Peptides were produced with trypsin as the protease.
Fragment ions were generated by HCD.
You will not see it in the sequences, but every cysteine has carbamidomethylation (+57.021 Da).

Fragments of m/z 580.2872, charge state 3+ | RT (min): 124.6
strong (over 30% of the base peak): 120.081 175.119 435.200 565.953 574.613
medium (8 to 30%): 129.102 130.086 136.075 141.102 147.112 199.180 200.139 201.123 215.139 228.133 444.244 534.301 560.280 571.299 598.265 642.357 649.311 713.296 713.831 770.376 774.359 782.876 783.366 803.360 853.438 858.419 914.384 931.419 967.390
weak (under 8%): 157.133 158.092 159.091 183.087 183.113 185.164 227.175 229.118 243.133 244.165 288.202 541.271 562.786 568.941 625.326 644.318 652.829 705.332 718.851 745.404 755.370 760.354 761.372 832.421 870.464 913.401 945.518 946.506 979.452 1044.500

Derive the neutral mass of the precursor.
The expression (m/z − 1.00728) × 3 evaluates to 1737.840 Da.

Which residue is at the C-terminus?
The residue is arginine (R).

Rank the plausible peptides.
[Carbamyl]-RIESLIDRDYMER
Estimated confidence: firm

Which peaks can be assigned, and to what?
[(136.075, "immonium Y"), (158.092, "y1-NH3"), (175.119, "y1"), (183.113, "int. SL-H2O"), (199.180, "int. LI-CO"), (201.123, "int. SL"), (215.139, "int. IE-CO"), (227.175, "int. LI"), (229.118, "int. ID"), (243.133, "int. IE"), (435.200, "y3"), (562.786, "b9-NH3 2+"), (571.299, "b9 2+"), (574.613, "precursor-NH3 3+"), (598.265, "y4"), (625.326, "b5-NH3"), (642.357, "b5"), (644.318, "b10-NH3 2+"), (649.311, "y10 2+"), (652.829, "b10 2+"), (705.332, "y11-NH3 2+"), (713.296, "y5"), (713.831, "y11 2+"), (761.372, "y12-H2O 2+"), (770.376, "y12 2+"), (774.359, "b12-NH3 2+"), (782.876, "b12 2+"), (853.438, "b7-NH3"), (870.464, "b7"), (967.390, "y7-NH3")]

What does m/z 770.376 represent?
Peak at m/z 770.376, assigned y12 2+: the last 12 residues (IESLIDRDYMER), charge 2+.